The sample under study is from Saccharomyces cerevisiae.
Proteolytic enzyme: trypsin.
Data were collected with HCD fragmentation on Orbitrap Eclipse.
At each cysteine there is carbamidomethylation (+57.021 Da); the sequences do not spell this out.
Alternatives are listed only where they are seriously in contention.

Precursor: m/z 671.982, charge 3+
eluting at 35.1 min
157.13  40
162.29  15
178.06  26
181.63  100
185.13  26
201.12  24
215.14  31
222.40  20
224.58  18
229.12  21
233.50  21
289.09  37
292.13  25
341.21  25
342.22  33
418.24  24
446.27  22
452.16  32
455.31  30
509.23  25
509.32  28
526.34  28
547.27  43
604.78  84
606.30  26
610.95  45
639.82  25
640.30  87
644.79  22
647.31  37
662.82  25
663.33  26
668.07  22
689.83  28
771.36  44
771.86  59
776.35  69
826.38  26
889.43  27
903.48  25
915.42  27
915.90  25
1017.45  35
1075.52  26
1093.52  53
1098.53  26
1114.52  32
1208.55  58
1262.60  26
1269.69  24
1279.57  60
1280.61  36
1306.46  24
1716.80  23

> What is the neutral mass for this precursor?
Neutral mass: 2012.924 Da; formula: (m/z − 1.00728) × 3.

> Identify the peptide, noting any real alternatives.
LACQYVAN(deam)GFLENDDRK
Confidence: 99%

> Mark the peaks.
157.13  a2
185.13  b2
289.09  int(CQ)
292.13  int(QY)
418.24  y3
452.16  int(CQY)
547.27  y9++
604.78  y10++
640.30  y11++
647.31  y5
689.83  y12++
771.36  y13++
771.86  y13++ iso1
776.35  y6
826.38  y14-H2O++
889.43  y7
915.42  y15++
1075.52  y9-H2O
1093.52  y9
1208.55  y10
1279.57  y11

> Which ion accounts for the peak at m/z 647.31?
At m/z 647.31 the ion is y5, which denotes the last 5 residues (NDDRK), charge 1+.

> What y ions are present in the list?
y3, y5, y6, y7, y9, y10, y11, y12, y13 and y15.

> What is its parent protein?
Nucleoporin NUP170 (NUP170, P38181), residues 1079 to 1095.

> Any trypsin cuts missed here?
Yes, 1: after R16.